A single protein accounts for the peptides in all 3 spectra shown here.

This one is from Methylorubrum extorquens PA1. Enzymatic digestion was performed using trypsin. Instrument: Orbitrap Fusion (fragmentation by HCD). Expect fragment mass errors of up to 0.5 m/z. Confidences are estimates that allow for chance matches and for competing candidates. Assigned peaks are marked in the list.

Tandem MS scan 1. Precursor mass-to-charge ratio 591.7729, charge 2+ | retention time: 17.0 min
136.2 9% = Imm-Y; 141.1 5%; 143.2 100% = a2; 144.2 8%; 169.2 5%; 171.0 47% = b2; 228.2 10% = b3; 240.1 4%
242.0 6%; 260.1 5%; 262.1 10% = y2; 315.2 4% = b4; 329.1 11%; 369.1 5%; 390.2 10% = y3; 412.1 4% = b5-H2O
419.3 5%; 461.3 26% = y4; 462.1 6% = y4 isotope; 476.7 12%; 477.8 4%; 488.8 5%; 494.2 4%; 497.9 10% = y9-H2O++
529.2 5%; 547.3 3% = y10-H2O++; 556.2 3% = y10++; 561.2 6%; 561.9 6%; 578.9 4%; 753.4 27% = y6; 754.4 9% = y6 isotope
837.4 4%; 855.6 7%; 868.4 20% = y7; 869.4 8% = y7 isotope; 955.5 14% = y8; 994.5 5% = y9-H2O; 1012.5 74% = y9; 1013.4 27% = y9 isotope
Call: AVGSDYEAQSR (prob. 0.99)

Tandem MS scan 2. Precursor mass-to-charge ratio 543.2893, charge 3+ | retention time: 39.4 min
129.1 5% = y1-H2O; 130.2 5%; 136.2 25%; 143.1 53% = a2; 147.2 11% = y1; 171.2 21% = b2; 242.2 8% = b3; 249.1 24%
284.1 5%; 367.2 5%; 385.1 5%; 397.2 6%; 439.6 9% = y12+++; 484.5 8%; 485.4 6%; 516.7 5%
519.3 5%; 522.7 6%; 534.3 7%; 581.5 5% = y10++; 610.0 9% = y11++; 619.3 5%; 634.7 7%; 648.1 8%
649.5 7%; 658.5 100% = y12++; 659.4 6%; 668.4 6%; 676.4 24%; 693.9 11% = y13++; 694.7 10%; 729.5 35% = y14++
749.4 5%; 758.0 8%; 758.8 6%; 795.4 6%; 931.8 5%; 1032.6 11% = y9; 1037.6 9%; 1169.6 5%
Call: AVAAPGETKIDDELAK (prob. 0.99)

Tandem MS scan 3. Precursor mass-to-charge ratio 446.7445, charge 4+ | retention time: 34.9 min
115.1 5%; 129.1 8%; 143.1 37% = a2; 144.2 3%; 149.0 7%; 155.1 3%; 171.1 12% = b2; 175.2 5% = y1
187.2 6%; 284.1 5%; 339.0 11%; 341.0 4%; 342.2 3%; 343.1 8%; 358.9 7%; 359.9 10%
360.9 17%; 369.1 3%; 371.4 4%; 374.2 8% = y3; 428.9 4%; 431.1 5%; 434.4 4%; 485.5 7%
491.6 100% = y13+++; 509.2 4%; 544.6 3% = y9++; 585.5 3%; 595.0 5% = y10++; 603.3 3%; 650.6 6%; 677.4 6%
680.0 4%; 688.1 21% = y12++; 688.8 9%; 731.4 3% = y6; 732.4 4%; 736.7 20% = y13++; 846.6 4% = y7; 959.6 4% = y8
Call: AVAAPGETKIDDELAKR (prob. 0.99)

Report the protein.
Trigger factor (tig, A9W5F4).

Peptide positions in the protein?
AVAAPGETKIDDELAK (251-266), AVAAPGETKIDDELAKR (251-267), AVGSDYEAQSR (283-293).

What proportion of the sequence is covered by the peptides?
6% of the sequence (28 out of 478 residues).